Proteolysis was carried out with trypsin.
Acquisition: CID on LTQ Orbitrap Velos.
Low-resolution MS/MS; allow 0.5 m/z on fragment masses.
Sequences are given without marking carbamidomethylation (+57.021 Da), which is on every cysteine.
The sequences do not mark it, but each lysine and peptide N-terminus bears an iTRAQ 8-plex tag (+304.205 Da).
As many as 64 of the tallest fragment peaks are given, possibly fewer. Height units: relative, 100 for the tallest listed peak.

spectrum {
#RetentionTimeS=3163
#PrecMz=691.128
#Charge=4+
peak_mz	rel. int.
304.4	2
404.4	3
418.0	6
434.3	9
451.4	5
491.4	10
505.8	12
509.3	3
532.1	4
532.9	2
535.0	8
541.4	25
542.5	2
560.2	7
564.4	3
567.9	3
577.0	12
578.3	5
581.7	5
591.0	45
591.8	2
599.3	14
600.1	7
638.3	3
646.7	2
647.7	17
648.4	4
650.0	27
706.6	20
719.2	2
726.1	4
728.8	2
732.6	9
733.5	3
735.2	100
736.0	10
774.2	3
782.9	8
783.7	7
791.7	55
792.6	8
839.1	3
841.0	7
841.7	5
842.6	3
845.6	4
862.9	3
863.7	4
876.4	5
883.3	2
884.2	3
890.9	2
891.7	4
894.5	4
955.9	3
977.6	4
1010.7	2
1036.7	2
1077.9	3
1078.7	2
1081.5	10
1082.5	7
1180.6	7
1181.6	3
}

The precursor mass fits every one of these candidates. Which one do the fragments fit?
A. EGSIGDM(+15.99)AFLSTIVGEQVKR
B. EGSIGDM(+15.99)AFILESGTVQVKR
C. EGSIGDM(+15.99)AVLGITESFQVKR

EGSIGDM(+15.99)AVLGITESFQVKR, labeled C.

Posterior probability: 99%
Identified fragments: 434.3 -> b1, 491.4 -> b2, 505.8 -> b7^2, 541.4 -> b8^2, 578.3 -> b3, 591.0 -> b9^2, 599.3 -> y7^2, 647.7 -> b10^2, 650.0 -> y8^2, 706.6 -> y3, 732.6 -> b12^2, 735.2 -> y10^2, 791.7 -> y11^2, 845.6 -> b6-H2O, 863.7 -> b6, 1010.7 -> b7, 1081.5 -> b8, 1082.5 -> b8 M+1, 1180.6 -> b9, 1181.6 -> b9 M+1